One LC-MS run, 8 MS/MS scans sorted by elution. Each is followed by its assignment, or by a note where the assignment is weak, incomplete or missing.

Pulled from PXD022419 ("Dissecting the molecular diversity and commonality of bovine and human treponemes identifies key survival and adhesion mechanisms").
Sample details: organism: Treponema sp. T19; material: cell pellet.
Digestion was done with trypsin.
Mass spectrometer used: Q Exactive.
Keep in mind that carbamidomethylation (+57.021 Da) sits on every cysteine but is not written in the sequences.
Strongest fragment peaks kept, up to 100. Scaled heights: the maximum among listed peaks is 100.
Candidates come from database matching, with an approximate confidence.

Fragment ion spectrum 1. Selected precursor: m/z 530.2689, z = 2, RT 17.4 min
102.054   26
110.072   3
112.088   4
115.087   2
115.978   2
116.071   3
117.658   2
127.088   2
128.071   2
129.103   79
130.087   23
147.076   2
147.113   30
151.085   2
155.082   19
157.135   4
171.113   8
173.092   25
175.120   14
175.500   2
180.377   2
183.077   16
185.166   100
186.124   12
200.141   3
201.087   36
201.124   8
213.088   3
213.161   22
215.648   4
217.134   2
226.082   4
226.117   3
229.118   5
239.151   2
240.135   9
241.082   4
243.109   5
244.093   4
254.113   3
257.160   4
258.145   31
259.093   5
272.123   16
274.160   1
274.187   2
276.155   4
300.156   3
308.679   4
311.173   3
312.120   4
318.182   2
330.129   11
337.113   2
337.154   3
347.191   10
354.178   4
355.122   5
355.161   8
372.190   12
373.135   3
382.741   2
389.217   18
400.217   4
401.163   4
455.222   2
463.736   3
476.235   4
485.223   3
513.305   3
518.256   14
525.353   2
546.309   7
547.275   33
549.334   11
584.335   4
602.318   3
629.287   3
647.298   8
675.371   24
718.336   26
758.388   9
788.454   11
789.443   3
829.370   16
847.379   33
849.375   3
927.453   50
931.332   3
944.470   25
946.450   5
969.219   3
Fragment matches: 147.113 = y1 +K, 389.217 = y3 +NQ, 518.256 = y4 +E, 647.298 = y5 +E, 718.336 = y6 +A, 847.379 = y7 +E, 946.450 = y8 +V, 213.161 = b2 +IV, 129.103 = y1-H2O, 130.087 = y1-NH3, 257.160 = y2-H2O, 258.145 = y2-NH3, 372.190 = y3-NH3, 629.287 = y5-H2O, 829.370 = y7-H2O, 185.166 = a2, 300.156 = int(VEA), 312.120 = int(EAE-H2O), 330.129 = int(EAE), 355.122 = int(EEN-H2O), 373.135 = int(EEN), 102.054 = immonium E
Match: IVEAEENQK, 0.90
Bonds covered: 7 of 8 | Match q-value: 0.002 | From protein: Selenium-dependent molybdenum hydroxylase 1 (HMPREF9195_00863, A0AA87NTT9)
Apparently also in the isolation window: EAALKAEAEK (2+), giving 201.087 = b2, 272.123 = b3, 276.155 = y2, 347.191 = y3, 476.235 = y4, 513.305 = b5, 547.275 = y5, 675.371 = y6, 788.454 = y7

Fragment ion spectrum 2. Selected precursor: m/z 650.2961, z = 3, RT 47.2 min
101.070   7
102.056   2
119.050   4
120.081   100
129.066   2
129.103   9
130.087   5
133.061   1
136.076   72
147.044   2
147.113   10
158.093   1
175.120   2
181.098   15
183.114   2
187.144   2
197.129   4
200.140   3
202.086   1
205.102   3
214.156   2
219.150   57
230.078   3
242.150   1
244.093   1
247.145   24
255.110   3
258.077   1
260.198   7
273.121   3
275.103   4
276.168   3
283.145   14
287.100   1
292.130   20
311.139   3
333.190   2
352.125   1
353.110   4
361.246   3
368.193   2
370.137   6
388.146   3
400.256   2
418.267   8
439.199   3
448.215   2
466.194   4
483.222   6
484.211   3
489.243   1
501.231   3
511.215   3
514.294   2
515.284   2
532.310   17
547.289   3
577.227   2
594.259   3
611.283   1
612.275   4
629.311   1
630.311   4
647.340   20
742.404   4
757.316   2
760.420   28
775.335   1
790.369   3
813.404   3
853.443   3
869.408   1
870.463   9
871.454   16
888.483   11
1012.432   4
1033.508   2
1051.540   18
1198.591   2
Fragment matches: no ion series assigned
Match: unidentified
Some peaks fit a peptide that may have been co-isolated: VFYQIDNGTIK (2+), giving 147.113 = y1, 247.145 = b2, 260.198 = y2, 361.246 = y3, 418.267 = y4, 532.310 = y5, 647.340 = y6, 760.420 = y7, 888.483 = y8, 1051.540 = y9

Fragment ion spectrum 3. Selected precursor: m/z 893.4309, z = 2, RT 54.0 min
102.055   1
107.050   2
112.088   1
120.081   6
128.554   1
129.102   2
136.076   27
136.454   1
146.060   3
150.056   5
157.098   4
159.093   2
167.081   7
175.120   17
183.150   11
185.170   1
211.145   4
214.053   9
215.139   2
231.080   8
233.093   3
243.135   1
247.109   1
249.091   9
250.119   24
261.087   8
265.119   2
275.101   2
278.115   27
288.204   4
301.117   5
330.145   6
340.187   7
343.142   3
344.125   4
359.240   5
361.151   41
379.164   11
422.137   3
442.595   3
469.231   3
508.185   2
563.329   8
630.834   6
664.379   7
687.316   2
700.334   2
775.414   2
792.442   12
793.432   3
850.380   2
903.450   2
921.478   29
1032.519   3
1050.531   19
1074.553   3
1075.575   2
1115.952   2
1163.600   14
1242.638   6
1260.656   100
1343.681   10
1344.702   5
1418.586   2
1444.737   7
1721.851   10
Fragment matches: no ion series assigned
Match: no peptide assigned

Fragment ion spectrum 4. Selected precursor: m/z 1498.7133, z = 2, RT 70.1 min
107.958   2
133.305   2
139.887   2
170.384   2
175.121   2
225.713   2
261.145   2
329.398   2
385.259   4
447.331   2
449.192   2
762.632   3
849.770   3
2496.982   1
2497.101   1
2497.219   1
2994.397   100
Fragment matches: no ion series assigned
Match: unassigned

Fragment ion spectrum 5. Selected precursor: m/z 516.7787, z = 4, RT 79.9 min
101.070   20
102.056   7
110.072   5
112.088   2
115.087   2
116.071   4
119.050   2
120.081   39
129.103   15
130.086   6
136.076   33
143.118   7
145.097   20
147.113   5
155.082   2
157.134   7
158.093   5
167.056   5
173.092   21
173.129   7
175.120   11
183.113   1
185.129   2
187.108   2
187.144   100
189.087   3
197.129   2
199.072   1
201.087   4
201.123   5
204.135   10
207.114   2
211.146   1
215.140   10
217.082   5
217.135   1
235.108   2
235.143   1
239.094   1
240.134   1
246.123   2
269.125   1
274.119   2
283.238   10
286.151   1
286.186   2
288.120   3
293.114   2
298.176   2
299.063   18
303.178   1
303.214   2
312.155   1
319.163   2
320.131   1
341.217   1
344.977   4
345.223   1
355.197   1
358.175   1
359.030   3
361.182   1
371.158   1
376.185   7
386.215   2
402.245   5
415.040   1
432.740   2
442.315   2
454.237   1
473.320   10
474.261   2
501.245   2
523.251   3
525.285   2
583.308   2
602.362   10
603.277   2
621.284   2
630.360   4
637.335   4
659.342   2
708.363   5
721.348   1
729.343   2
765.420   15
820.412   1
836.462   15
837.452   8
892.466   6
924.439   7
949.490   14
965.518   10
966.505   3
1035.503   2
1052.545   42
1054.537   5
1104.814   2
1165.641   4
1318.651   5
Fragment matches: no ion series assigned
Match: unassigned

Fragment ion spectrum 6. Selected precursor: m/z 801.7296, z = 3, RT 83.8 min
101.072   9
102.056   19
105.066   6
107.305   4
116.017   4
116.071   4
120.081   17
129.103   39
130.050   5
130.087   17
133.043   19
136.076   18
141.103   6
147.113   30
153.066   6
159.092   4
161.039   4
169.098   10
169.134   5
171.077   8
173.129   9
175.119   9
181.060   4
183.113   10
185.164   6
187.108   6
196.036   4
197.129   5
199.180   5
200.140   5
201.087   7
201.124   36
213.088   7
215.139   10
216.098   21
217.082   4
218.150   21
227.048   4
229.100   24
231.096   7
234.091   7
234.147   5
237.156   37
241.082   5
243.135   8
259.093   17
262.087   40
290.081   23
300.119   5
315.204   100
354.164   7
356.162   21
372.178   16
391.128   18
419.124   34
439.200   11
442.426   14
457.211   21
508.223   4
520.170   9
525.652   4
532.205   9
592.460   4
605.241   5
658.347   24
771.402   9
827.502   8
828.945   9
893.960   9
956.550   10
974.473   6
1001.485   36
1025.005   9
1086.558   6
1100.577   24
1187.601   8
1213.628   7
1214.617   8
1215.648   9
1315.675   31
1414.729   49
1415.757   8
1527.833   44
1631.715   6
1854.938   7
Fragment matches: no ion series assigned
Match: unassigned

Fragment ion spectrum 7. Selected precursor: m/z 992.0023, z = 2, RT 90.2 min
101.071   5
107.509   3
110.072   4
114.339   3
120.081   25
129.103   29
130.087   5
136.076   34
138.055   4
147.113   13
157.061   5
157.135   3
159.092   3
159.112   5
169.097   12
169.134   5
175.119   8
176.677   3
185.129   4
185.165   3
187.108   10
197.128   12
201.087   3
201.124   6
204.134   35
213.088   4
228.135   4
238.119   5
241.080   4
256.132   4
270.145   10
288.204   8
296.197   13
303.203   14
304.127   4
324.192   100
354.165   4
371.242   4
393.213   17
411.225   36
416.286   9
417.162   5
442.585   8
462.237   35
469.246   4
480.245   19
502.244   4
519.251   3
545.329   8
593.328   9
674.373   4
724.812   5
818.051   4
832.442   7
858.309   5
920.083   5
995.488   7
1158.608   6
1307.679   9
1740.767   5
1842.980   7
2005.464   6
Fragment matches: no ion series assigned
Match: no confident match

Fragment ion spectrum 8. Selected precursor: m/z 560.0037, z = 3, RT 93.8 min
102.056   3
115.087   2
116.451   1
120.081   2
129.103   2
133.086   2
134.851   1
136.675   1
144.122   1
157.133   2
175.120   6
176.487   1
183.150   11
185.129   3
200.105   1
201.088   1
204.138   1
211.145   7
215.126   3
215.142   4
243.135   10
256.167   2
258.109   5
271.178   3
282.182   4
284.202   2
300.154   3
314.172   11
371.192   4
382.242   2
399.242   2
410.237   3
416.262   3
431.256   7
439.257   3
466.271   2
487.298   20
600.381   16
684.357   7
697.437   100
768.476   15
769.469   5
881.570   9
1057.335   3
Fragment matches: no ion series assigned
Match: no reliable match